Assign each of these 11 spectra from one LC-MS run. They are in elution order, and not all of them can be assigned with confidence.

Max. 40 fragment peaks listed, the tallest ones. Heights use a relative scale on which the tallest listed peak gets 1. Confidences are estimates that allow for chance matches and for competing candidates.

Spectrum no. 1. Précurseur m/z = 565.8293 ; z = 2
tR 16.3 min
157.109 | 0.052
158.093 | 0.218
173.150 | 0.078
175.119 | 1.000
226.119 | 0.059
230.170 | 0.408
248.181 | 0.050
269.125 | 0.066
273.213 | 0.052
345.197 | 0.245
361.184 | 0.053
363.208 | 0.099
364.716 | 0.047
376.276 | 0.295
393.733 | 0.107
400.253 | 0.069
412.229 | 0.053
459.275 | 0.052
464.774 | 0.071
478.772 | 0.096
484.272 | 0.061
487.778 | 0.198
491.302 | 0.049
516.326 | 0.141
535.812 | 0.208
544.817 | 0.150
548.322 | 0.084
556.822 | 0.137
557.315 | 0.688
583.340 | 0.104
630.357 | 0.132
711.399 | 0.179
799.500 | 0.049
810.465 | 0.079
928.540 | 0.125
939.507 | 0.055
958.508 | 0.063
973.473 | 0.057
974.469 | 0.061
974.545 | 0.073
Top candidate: [+229.1629]-DRVQVER (good, 95%)
Peaks accounted for:
ion	m/z
y1-18	157.11
y1-17	158.09
y1	175.12
cleaved tag	230.17
b1	345.20
b4^2	364.72
y6^2	393.73
b6^2	478.77
b2-17	484.27
prec-18^2	556.82
prec-17^2	557.32
b3-17	583.34
y5	630.36
b4-17	711.40
b5-17	810.47
b6-17	939.51

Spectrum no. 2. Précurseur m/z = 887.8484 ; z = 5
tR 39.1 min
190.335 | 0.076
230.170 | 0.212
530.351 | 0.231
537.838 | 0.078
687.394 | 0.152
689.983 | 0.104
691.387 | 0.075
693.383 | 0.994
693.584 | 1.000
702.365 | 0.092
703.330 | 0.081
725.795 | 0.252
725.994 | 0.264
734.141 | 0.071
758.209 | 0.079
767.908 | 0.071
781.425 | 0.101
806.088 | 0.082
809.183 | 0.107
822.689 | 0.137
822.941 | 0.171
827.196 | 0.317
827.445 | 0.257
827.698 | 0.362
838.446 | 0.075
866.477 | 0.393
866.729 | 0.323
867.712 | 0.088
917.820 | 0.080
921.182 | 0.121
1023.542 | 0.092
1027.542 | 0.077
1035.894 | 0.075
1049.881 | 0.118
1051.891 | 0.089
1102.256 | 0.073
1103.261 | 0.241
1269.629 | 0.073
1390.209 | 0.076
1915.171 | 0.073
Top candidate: unidentified

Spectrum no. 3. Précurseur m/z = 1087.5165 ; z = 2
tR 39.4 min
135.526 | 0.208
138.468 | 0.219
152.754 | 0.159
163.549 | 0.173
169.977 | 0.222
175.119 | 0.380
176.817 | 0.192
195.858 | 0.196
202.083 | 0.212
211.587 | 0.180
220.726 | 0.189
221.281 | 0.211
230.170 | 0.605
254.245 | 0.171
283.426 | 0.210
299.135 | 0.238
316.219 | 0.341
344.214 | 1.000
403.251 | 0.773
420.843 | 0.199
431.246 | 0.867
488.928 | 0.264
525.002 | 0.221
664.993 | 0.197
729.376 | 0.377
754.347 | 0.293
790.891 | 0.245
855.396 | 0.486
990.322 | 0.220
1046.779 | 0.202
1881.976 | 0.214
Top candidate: [+229.1629]-NSPSNLSSSSETGSGGGTYR (good, 90%)
Peaks accounted for:
ion	m/z
y1	175.12
internal SN	202.08
cleaved tag	230.17
internal PSN	299.14
a1	316.22
b1	344.21
a2	403.25
b2	431.25
b5	729.38
y8	754.35
y9	855.40

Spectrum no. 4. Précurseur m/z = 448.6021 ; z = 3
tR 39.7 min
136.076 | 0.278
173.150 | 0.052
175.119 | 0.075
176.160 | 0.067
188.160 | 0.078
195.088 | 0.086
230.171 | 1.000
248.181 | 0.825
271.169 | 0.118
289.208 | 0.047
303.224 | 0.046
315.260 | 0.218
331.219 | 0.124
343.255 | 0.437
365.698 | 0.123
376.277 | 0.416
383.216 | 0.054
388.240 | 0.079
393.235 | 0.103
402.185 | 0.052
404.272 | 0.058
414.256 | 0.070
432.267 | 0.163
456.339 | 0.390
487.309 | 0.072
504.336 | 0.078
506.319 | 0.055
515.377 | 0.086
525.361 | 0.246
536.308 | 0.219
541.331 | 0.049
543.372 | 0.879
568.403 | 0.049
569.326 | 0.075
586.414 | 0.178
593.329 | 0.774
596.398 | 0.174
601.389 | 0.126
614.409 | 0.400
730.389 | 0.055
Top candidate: [+229.1629]-IISAHGC[+57.0215]K[+229.1629] (firm, 99%)
Peaks accounted for:
ion	m/z
internal HG	195.09
cleaved tag	230.17
a1	315.26
b1	343.26
y4^2	365.70
y1	376.28
b2	456.34
a3	515.38
b3-18	525.36
y2	536.31
b3	543.37
a4	586.41
y3	593.33
b4-18	596.40
b4	614.41
y4	730.39

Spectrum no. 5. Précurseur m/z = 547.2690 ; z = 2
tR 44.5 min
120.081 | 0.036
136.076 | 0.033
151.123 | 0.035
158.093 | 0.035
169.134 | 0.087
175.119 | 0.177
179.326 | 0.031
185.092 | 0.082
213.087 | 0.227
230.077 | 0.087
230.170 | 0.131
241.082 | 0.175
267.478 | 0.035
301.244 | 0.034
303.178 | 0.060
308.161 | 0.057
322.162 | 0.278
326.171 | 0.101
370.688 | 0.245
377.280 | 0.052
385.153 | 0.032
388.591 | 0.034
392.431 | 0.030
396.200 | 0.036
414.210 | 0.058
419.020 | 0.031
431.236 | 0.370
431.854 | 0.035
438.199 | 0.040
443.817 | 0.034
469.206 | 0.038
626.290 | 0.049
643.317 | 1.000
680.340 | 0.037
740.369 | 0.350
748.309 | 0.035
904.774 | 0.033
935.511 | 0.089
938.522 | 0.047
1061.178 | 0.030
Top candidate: unknown

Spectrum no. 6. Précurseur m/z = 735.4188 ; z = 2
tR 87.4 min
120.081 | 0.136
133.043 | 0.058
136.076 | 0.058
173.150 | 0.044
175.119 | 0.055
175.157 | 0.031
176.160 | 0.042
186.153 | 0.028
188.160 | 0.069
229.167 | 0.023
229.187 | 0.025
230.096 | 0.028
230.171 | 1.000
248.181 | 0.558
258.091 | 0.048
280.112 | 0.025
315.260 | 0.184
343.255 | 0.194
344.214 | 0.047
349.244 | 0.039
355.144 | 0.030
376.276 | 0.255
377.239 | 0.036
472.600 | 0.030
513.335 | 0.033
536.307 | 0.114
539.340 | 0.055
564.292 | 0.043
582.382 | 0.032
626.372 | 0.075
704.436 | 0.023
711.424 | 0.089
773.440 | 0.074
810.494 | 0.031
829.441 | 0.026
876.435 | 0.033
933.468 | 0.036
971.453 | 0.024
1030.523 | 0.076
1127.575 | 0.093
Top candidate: [+229.1629]-LPPC[+57.0215]FSYK[+229.1629] (firm, 99%)
Peaks accounted for:
ion	m/z
immonium F	120.08
immonium C(cam)	133.04
immonium Y	136.08
cleaved tag	230.17
a1	315.26
b1	343.26
internal PPC[+57.0215]	355.14
y1	376.28
y2	539.34
y7^2	564.29
y3	626.37
y4	773.44
y5	933.47
y6	1030.52
y7	1127.58

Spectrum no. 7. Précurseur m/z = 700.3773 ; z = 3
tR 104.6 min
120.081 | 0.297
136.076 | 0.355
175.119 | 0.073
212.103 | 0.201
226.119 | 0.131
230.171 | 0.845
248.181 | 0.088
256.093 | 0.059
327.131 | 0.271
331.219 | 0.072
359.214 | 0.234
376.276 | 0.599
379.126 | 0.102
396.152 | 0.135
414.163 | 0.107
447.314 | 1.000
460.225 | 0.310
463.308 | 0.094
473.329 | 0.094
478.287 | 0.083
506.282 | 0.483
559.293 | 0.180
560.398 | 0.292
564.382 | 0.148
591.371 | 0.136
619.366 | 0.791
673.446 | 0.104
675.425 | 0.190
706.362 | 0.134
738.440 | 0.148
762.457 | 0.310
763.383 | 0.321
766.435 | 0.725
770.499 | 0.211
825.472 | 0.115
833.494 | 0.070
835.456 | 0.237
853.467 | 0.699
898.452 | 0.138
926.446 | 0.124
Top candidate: [+229.1629]-EFLFSPNDSASDIAK[+229.1629] (firm, 99%)
Peaks accounted for:
ion	m/z
immonium F	120.08
internal PN	212.10
cleaved tag	230.17
internal PND	327.13
a1	331.22
b1	359.21
y1	376.28
internal SPND	414.16
y2	447.31
a2	478.29
b2	506.28
y3	560.40
a3	591.37
b3	619.37
y4	675.43
a4	738.44
y5	762.46
b4	766.44
a5	825.47
y6	833.49
b5-18	835.46
b5	853.47
Likely interfering peptide: [+229.1629]-DDVFGYPQQFEDK[+229.1629]PPLSK[+229.1629], charge 4, m/z 700.13; its peaks: b2 460.23, y2 463.31, b3 559.29, y4 673.45, b4 706.36, b5 763.38, y5 770.50, b6 926.45

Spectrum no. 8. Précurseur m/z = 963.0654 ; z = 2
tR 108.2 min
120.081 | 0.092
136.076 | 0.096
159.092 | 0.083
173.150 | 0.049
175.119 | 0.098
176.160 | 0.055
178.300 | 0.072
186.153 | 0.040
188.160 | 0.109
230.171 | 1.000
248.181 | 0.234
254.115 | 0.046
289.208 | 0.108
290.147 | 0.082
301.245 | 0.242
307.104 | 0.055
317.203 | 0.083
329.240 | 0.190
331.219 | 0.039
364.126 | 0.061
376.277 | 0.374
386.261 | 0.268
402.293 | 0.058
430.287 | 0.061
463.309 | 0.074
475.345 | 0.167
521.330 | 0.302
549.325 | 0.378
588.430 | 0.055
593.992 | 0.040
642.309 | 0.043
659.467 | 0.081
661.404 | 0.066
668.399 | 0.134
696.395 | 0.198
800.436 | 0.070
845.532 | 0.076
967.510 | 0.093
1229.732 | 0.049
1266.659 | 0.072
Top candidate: [+229.1629]-VGYFPSSLGEAIVK[+229.1629] (firm, 99%)
Peaks accounted for:
ion	m/z
immonium F	120.08
immonium Y	136.08
cleaved tag	230.17
a1	301.25
b1	329.24
y1	376.28
b2	386.26
y2	475.35
a3	521.33
b3	549.33
y3	588.43
y4	659.47
a4	668.40
b4	696.40
y6	845.53
b7	967.51
y10	1229.73
b10	1266.66

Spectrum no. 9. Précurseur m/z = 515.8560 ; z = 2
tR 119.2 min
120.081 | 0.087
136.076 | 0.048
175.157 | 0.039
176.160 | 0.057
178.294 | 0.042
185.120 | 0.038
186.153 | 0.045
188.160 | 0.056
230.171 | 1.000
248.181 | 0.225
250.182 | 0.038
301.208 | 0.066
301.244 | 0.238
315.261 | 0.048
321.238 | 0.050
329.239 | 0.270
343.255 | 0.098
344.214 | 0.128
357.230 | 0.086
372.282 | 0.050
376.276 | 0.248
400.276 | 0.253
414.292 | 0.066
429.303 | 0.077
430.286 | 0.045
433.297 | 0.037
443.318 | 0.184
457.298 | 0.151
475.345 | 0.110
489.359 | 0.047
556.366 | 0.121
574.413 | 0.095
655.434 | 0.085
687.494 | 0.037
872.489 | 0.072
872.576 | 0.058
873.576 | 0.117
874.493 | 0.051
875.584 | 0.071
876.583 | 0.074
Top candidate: no confident match

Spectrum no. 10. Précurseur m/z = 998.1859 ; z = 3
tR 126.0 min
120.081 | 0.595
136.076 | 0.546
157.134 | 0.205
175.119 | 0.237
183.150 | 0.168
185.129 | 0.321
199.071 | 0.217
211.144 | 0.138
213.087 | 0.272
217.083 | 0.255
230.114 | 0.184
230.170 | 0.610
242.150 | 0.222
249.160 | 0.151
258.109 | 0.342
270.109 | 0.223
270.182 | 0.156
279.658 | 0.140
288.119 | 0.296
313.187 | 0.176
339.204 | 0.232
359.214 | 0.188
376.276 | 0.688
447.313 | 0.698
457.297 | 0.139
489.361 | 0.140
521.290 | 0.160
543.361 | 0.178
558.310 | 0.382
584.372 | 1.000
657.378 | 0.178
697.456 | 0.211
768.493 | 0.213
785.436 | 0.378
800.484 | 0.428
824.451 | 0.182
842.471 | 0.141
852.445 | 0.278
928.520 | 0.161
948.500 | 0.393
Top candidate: [+229.1629]-EAQVQYPLQTFAIGMEDSPDLLAAR (good, 90%)
Peaks accounted for:
ion	m/z
immonium F	120.08
immonium Y	136.08
y1	175.12
cleaved tag	230.17
internal AIG	242.15
internal PLQ	339.20
b1	359.21
y5	543.36
b3	558.31
b4	657.38
b5	785.44
y8	842.47
b6	948.50

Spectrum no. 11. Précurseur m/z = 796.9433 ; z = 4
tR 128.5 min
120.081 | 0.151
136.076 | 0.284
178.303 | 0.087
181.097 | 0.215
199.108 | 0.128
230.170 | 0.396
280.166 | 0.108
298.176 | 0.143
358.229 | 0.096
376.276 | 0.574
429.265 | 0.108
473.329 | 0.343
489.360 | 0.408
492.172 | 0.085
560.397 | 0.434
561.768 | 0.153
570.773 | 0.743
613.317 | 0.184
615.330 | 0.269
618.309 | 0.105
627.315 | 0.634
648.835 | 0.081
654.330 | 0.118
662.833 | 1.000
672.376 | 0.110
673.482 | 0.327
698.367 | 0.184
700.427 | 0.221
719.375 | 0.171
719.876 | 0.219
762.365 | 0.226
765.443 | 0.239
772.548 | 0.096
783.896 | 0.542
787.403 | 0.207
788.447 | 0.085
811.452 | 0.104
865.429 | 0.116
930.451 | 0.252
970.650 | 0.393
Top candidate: [+229.1629]-VDIDDHTDLAIEYEVSAVPTVLAIK[+229.1629] (firm, 99%)
Peaks accounted for:
ion	m/z
immonium Y	136.08
internal PT-18	181.10
internal PT	199.11
cleaved tag	230.17
internal VPT-18	280.17
internal VPT	298.18
y1	376.28
y2	489.36
y3	560.40
b8-18^2	561.77
b8^2	570.77
b9-18^2	618.31
b9^2	627.32
b10^2	662.83
b4	672.38
y4	673.48
b11^2	719.38
b11^2 M+1	719.88
y5	772.55
b12^2	783.90
b5	787.40
b13^2	865.43
y7	970.65

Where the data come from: The sample comes from Mus musculus. Conditions of this sample: material: spinal cord, Triton X-100 insoluble fraction; extract: 0.5% Triton X-100 insoluble fraction. Cleaved with trypsin. Measurements were performed with Orbitrap Fusion Lumos as the instrument.